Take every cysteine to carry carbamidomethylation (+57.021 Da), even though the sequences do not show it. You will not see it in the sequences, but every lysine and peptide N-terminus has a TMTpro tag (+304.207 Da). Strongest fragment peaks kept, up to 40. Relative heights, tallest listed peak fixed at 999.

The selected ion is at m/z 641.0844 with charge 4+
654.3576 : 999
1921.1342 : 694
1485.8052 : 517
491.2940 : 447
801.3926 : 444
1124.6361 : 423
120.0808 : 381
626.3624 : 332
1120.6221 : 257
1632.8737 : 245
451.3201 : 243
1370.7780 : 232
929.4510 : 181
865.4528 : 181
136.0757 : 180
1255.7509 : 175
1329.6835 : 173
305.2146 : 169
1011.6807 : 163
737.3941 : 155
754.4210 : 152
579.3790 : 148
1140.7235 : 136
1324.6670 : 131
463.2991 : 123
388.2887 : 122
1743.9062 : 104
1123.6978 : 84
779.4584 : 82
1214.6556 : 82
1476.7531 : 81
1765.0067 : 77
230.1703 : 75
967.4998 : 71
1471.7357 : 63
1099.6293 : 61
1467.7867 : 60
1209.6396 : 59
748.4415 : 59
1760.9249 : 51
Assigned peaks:
m/z 451.3201: y1 +K
m/z 579.3790: y2 +Q
m/z 1011.6807: y3 +K
m/z 1140.7235: y4 +E
m/z 1255.7509: y5 +D
m/z 1370.7780: y6 +D
m/z 1485.8052: y7 +D
m/z 1632.8737: y8 +F
m/z 1760.9249: y9 +Q
m/z 491.2940: b1 +W
m/z 654.3576: b2 +Y
m/z 801.3926: b3 +M[+15.9949]
m/z 929.4510: b4 +Q
m/z 1123.6978: y4-NH3
m/z 1467.7867: y7-H2O
m/z 1743.9062: y9-NH3
m/z 737.3941: b3-CH4SO
m/z 865.4528: b4-CH4SO
m/z 463.2991: a1
m/z 626.3624: a2
m/z 120.0808: immonium F
m/z 136.0757: immonium Y
m/z 305.2146: intact tag
What it could be:
1) WYM[+15.9949]QFDDDEKQK [secure, 99%]
Modified residues: oxidation on M3 | Formula: C97[13C]21H176N20[15N]6O34S | Calculated mass: 2560.3090 Da | Intensity explained: 68% | Bond coverage: 11 of 11 | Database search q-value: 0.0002 | Protein: AP-2 complex subunit sigma (Ap2s1, P62744) | Protein's organism: Rattus norvegicus | Neutral mass: 2560.308 Da

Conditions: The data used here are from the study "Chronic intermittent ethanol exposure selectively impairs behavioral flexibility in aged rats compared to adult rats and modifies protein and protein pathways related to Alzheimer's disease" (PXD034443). Species: Rattus norvegicus. Recorded for this sample: material: hippocampus; time: young adult (8 weeks old at start); tmt mix: ethanol gavage and water gavage rats; fraction: 5. enzyme=trypsin. The instrument used was Q Exactive HF.